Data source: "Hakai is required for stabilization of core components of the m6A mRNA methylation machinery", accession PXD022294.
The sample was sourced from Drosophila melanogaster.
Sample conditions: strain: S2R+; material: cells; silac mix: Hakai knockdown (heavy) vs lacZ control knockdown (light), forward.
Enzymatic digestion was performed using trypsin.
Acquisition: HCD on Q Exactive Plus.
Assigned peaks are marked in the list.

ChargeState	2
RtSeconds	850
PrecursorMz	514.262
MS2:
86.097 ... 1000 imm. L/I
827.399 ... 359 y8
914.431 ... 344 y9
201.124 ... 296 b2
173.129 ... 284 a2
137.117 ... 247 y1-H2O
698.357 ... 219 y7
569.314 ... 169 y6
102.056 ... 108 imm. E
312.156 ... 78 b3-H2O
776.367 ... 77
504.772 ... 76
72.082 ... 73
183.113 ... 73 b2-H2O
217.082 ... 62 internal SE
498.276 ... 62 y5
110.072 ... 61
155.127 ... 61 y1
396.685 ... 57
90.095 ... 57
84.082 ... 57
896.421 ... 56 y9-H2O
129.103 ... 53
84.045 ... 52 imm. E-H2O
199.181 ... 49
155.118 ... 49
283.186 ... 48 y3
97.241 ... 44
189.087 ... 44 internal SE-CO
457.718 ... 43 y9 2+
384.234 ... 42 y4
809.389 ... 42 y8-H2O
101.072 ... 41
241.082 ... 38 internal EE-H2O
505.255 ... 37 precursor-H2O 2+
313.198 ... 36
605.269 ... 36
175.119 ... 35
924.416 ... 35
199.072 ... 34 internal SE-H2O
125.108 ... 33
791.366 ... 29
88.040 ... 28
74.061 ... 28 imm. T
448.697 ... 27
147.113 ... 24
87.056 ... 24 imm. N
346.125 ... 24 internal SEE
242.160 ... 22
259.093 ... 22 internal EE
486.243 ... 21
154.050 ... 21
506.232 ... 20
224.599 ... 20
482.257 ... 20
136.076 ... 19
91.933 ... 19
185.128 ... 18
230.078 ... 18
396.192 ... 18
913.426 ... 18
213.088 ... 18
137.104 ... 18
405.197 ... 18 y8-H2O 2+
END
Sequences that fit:
#1 LSEEANTGAK[Label:13C(6)15N(2)], secure, 99%
Modified residues: a heavy SILAC label on K10
Bonds covered: 8 of 9
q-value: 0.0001
Protein: Golgin-84 (Golgin84, Q8SZ63)
Location: 368-377
Taxon: Drosophila melanogaster
Observed mass: 1026.509 Da
Order taken from the database: G8-A9